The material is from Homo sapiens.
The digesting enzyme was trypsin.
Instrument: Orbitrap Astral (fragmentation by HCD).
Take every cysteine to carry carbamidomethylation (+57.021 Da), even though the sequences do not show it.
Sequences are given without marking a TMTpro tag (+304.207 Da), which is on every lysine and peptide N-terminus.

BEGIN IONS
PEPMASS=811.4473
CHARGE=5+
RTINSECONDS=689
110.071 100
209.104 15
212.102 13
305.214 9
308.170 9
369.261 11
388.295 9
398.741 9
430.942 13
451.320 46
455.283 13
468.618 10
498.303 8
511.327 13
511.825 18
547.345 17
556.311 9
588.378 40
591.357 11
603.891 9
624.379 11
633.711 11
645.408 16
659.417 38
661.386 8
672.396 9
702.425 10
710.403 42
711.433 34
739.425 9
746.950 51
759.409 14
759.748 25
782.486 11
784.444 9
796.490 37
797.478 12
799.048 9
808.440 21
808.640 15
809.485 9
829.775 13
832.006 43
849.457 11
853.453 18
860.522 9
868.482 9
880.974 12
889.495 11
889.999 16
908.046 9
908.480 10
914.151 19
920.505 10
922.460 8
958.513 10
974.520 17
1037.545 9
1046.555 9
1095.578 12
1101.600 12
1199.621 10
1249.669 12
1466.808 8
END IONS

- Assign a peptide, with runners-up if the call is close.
  KVADALTNAVAHVDDM[+15.9949]PNALSALSDLHAHK (prob. 99%)

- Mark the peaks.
  451.320,y1
588.378,y2
659.417,y3
398.741,y4^2+
455.283,y5^2+
556.311,y7^2+
889.495,y14^2+
369.261,b1^2+
511.825,b4^2+
547.345,b5^2+
603.891,b6^2+
711.433,b8^2+
746.950,b9^2+
832.006,b11^2+
633.711,b13^3+
710.403,b15^3+
759.409,b16^3+
829.775,b18^3+
853.453,b19^3+
739.425,y11-H2O^2+
880.974,y14-NH3^2+
645.408,b7-H2O^2+
702.425,b8-H2O^2+
209.104,internal AH
212.102,internal PN
308.170,internal VAH
110.071,H immonium
305.214,whole tag
759.748,b16^3+ isotope
889.999,y14^2+ isotope